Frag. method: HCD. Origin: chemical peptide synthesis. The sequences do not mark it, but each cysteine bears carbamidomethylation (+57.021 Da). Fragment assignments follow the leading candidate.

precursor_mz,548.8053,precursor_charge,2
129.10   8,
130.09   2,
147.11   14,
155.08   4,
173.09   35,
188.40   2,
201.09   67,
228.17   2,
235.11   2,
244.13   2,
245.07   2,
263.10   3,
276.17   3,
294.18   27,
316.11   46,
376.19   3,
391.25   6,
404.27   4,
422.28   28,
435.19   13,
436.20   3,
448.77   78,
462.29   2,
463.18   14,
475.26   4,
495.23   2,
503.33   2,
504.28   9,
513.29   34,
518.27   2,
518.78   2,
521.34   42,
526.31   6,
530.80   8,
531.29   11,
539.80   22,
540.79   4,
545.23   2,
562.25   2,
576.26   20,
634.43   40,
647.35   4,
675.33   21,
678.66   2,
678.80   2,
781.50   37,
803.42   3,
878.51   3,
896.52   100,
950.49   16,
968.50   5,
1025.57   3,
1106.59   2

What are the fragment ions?
- 147.11: y1
- 294.18: y2
- 422.28: y3
- 521.34: y4
- 634.43: y5
- 781.50: y6
- 391.25: y6^2
- 896.52: y7
- 448.77: y7^2
- 1025.57: y8
- 513.29: y8^2
- 201.09: b2
- 316.11: b3
- 463.18: b4
- 576.26: b5
- 675.33: b6
- 803.42: b7
- 950.49: b8
- 129.10: y1-H2O
- 130.09: y1-NH3
- 276.17: y2-H2O
- 404.27: y3-H2O
- 503.33: y4-H2O
- 878.51: y7-H2O
- 504.28: y8-H2O^2
- 173.09: a2
- 435.19: a4
- 539.80: prec-H2O^2
- 228.17: internal VK
- 235.11: internal DF-CO
- 245.07: internal ED
- 263.10: internal DF
- 376.19: internal DFL
- 475.26: internal DFLV

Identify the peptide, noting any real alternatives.
AEDFLVKFK - almost certain, 99%

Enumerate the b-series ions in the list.
b2, b3, b4, b5, b6, b7 and b8.

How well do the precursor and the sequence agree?
Using the theoretical m/z of 548.8055, one obtains an error of -0.4 ppm.